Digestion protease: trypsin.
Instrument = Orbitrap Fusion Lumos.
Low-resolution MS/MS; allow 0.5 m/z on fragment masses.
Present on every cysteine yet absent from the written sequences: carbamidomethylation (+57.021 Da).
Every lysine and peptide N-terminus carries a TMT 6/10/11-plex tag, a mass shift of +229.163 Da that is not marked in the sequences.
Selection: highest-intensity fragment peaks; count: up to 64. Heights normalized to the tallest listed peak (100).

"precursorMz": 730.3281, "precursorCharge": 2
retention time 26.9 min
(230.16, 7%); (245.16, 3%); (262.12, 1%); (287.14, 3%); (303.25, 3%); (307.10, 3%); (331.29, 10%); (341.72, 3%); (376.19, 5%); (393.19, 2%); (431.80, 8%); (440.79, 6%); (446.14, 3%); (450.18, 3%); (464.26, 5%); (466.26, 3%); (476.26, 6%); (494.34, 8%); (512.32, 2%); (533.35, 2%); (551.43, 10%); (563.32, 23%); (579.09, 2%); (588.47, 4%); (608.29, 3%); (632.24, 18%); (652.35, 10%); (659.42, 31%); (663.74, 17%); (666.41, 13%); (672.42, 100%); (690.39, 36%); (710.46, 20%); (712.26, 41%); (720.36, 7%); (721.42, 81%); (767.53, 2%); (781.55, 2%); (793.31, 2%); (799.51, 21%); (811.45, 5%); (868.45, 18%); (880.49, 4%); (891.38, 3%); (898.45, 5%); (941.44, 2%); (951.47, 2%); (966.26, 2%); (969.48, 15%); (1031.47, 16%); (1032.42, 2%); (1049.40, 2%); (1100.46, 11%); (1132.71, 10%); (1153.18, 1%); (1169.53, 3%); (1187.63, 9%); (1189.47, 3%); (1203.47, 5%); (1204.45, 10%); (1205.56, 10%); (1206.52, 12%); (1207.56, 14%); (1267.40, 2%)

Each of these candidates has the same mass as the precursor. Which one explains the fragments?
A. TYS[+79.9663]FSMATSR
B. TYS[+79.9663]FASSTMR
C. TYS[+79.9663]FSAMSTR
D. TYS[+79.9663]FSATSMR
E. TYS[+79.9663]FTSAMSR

E, namely TYS[+79.9663]FTSAMSR. Ion matches (b and y): 6 for A, 5 for B, 5 for C, 6 for D and 9 for E.

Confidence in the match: confident, 99%
Identified fragments: 245.16 -> y2-NH3, 303.25 -> a1, 331.29 -> b1, 376.19 -> y3-NH3, 393.19 -> y3, 464.26 -> y4, 466.26 -> a2, 476.26 -> b2-H2O, 494.34 -> b2, 533.35 -> y5-H2O, 551.43 -> y5, 563.32 -> b3-H3PO4, 652.35 -> y6, 710.46 -> b4-H3PO4, 721.42 -> parent-H2O²⁺, 799.51 -> y7, 811.45 -> b5-H3PO4, 868.45 -> y8-H3PO4, 891.38 -> b5-H2O, 898.45 -> b6-H3PO4, 966.26 -> y8, 969.48 -> b7-H3PO4, 1031.47 -> y9-H3PO4, 1032.42 -> y9-H3PO4 13C, 1049.40 -> b7-H2O, 1100.46 -> b8-H3PO4, 1187.63 -> b9-H3PO4